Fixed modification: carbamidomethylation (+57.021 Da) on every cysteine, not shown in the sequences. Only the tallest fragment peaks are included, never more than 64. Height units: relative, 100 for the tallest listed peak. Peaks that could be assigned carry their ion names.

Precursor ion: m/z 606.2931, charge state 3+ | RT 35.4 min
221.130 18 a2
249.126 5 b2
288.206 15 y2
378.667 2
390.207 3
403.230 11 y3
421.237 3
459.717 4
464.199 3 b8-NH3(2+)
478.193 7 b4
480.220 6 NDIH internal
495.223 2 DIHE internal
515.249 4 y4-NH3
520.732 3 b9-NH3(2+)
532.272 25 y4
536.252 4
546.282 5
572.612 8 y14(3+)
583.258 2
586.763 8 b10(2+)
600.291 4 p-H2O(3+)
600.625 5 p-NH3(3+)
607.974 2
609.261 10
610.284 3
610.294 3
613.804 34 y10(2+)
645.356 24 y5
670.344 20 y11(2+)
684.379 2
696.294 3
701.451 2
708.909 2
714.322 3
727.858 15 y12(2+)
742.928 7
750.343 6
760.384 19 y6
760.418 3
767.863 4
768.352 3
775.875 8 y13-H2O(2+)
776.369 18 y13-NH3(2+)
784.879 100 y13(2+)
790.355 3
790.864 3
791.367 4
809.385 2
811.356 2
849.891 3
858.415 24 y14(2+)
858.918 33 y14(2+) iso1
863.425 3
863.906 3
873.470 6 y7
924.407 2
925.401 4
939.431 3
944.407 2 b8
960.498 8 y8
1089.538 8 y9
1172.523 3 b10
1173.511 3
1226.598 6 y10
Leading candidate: TFNDIHESLDIEDLR
Match confidence: 99%
Could also be: none found
Modified residues: none | Elemental formula: C78H121N21O29 | Calculated mass: 1815.8639 Da | Bond coverage: 13 of 14 | Neutral mass: 1815.857 Da | Order not shown by the fragments: L14-R15

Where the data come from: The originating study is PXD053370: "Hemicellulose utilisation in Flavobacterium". The sample comes from Flavobacterium sp. F52. Cultures harvested at mid-late growth, lysed by boiling in LDS buffer, single SDS-PAGE gel band excised, reduced/alkylated, trypsin digested; nanoLC-ESI-MS/MS on Orbitrap Fusion, 60 min gradient, 25 cm column; MaxQuant LFQ. Experimental condition: strain: DSM2064 (UW101); material: whole cells; medium: minimal A medium with xyloglucan. The protease here was trypsin. What were the spectra measured on? Orbitrap Fusion.